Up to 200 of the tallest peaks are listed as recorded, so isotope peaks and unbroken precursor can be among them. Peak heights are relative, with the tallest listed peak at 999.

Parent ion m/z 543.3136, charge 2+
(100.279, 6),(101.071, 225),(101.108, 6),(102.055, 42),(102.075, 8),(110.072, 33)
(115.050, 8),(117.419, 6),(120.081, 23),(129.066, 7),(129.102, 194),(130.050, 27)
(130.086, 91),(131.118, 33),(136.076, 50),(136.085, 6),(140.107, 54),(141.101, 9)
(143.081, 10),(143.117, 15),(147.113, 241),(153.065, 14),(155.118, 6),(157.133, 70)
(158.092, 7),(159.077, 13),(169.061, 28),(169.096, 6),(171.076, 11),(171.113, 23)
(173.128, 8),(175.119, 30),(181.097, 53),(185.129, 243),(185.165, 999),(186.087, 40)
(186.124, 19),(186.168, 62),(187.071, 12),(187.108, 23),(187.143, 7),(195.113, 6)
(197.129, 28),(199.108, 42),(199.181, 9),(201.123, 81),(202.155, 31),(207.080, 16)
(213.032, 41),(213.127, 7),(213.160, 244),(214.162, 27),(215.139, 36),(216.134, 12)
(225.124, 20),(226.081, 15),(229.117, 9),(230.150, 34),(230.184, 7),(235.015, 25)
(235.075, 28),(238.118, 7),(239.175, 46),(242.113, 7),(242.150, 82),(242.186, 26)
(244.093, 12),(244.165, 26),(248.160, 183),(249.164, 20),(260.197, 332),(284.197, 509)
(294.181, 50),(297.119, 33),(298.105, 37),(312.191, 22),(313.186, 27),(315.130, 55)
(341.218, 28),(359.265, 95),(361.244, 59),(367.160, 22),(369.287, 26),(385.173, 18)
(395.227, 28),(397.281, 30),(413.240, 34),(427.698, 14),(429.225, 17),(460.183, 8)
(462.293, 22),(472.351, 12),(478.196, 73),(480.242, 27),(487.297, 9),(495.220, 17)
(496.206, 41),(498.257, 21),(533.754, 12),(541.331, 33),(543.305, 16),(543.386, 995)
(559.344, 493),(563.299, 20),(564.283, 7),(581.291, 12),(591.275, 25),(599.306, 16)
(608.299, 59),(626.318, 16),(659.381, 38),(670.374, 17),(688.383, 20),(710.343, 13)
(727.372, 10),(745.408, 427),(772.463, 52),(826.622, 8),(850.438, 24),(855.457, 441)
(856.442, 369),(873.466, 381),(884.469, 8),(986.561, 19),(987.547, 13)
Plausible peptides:
#1 VIQGEPTITK (very strong)
Elemental formula: C48H84N12O16
Monoisotopic mass: 1084.6128 Da
Backbone bonds with an ion: 8 of 9
From protein: Periostin (postnb, A0A0R4IS83)
Residues: 685-694
Organism: Danio rerio
Precursor neutral mass: 1084.613 Da
Residues whose order the peaks leave open: V1-I2
Matched peaks: imm Q (101.071), imm K (101.108), imm E (102.055), imm Q M+1 (102.075), y1-18 (129.102), y1-17 (130.086), y1 (147.113), int(QG-28) (158.092), int(GE-28) (159.077), int(GE-18) (169.061), int(PT-28) (171.113), int(PT-18) (181.097), a2 (185.165), int(QG) (186.087), a2 M+1 (186.168), int(GE) (187.071), int(TI-28) (187.143), int(TI-18) (197.129), int(PT) (199.108), b2 (213.160), b2 M+1 (214.162), int(TI) (215.139), y2-18 (230.150), int(IQ) (242.150), y2 (248.160), y2 M+1 (249.164), int(PTI-18) (294.181), int(QGE-18) (297.119), int(PTI) (312.191), int(QGE) (315.130), b3 (341.218), y3 (361.244), int(GEPT) (385.173), int(PTIT) (413.240), y4 (462.293), y5-18 (541.331), y5 (559.344), y6-18 (670.374), y6 (688.383), y7 (745.408), y8-18 (855.457), y8-17 (856.442), y8 (873.466)

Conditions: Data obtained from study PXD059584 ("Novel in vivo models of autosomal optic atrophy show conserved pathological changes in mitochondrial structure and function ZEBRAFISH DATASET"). Organism: Danio rerio. Sample conditions: material: larval heads. enzyme=trypsin. Run on Q Exactive. Peaks come from MaxQuant's processed lists, in which most multiply charged fragments are given as 1+.